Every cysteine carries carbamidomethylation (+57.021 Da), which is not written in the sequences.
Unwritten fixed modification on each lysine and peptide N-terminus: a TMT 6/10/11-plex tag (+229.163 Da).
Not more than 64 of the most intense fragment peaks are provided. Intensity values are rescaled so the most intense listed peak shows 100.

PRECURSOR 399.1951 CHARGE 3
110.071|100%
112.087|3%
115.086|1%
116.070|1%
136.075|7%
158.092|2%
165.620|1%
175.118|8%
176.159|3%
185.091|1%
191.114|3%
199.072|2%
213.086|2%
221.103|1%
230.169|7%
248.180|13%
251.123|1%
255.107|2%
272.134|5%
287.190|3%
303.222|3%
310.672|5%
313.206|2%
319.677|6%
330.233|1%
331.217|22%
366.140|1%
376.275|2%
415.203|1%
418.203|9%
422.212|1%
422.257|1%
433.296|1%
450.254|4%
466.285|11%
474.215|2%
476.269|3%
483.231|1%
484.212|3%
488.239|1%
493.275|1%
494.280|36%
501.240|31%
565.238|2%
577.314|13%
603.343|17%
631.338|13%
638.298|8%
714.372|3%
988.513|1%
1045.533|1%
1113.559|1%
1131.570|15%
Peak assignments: 175.118 [y1 +R], 418.203 [y3 +EN], 565.238 [y4 +M[Oxidation]], 331.217 [b1 +T], 494.280 [b2 +Y], 631.338 [b3 +H], 158.092 [y1-NH3], 272.134 [y2-NH3], 501.240 [y4-CH4SO], 638.298 [y5-CH4SO], 476.269 [b2-H2O], 714.372 [b4-CH4SO], 303.222 [a1], 466.285 [a2], 603.343 [a3], 110.071 [immonium H], 112.087 [immonium R-NH3], 136.075 [immonium Y], 230.169 [tag ion]
Candidate peptides:
* TYHM[Oxidation]ENR	95%
PTMs: oxidation on M4
Chemical formula: C47[13C]4H79N14[15N]O16S
Monoisotopic mass: 1194.5654 Da
Share of listed intensity explained: 75%
Protein: Multidrug resistance-associated protein 4-like (NEMVEDRAFT_v1g115547, A7SEN5)
Residues: 915-921
Protein's organism: Nematostella vectensis
Measured neutral mass: 1194.563 Da

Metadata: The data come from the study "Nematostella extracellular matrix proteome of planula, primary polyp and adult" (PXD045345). Organism: Nematostella vectensis. Sample details: material: decellularized mesoglea (extracellular matrix). Digestion protease: trypsin. Mass spectrometer: Q Exactive.